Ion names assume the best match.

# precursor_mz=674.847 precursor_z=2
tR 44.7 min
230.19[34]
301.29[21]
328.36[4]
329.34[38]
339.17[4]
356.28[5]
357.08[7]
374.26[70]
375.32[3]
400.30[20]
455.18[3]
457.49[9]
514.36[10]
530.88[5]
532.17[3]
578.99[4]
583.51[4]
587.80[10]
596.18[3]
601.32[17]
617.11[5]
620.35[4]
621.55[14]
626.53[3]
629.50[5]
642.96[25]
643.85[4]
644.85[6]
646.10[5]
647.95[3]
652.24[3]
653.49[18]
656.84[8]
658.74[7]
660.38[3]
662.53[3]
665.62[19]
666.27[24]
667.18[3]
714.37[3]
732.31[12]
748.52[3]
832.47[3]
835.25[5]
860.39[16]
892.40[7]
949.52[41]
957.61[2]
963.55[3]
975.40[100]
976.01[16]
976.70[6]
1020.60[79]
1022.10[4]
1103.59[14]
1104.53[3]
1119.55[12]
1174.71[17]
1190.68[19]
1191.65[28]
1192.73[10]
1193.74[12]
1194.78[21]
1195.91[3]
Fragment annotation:
374.26,y3+ +QAR
748.52,y6+ +MQD
892.40,y8+ +GS
949.52,y9+ +G
1020.60,y10+ +A
329.34,b1+ +(tmt)-V
400.30,b2+ +A
457.49,b3+ +G
514.36,b4+ +G
601.32,b5+ +S
732.31,b6+ +M
860.39,b7+ +Q
975.40,b8+ +D
1103.59,b9+ +Q
1174.71,b10+ +A
356.28,y3-H2O+
583.51,b5-H2O+
714.37,b6-H2O+
957.61,b8-H2O+
301.29,a1+
832.47,a7+
375.32,y3+ iso1
1104.53,b9+ iso1
Best hit: (tmt)-VAGGSMQDQAR (secure)
Mods: a TMT 6/10/11-plex tag on the N-terminus
Formula: C51[13C]4H94N17[15N]O19S
Calculated monoisotopic mass: 1347.6768 Da
Matched intensity: 57%
Protein match: Exo-beta-D-glucosaminidase (PAPYR_3238, A0ABQ8UQ41)

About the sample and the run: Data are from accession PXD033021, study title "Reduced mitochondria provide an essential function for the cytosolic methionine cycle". Organism: Paratrimastix pyriformis. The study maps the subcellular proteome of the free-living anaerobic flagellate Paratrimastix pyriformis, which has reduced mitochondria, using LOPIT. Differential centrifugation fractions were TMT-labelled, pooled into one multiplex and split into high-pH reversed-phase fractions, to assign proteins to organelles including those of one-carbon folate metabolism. Sample conditions: material: cells; tmt channels: differential centrifugation subcellular fractions (LOPIT). For digestion, trypsin was used. These are CID spectra acquired on Orbitrap Fusion. The fragment scans are low resolution (about ±0.5 m/z).